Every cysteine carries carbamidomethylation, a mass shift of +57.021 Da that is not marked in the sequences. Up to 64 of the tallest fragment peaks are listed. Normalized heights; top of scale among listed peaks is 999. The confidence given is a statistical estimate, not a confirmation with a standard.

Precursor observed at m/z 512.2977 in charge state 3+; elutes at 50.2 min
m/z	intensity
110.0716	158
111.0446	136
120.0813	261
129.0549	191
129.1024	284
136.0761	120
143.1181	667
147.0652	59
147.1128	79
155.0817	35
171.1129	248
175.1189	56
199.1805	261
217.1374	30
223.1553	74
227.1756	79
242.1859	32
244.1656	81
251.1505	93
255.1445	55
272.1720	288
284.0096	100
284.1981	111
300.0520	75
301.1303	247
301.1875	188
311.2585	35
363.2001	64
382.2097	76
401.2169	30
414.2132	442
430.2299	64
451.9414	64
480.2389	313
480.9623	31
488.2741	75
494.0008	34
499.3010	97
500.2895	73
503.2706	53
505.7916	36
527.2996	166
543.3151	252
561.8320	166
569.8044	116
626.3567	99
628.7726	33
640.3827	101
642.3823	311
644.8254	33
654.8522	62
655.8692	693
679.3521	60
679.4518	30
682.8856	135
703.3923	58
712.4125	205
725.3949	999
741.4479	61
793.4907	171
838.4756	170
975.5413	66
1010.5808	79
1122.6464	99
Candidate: GLLIYHIPQVEPR
How sure: almost certain, 99%
Error: +2.9 ppm
Matched intensity: 43%
Bonds covered: 10 of 12
Protein match: Small ribosomal subunit protein mS40 (MRPS18B, Q9Y676)
Observed mass: 1533.871 Da
Stretches of unproven order: G1-L2, P8-Q9
Peak assignments: y6+ = 725.3949, a2+ = 143.1181, IYH internal = 414.2132, y2+ = 272.1720, b2+ = 171.1129, y7+ = 838.4756, LIYH internal = 527.2996, imm. H = 110.0716, y11++ = 682.8856, imm. Y = 136.0761, y9++ = 569.8044, b3+ = 284.1981, y10++ = 626.3567, y8++ = 488.2741, y4+ = 500.2895, y8+ = 975.5413, y6++ = 363.2001, y1+ = 175.1189, y2-NH3+ = 255.1445, y3+ = 401.2169

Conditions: The sample derives from Homo sapiens. Precursors were fragmented using HCD.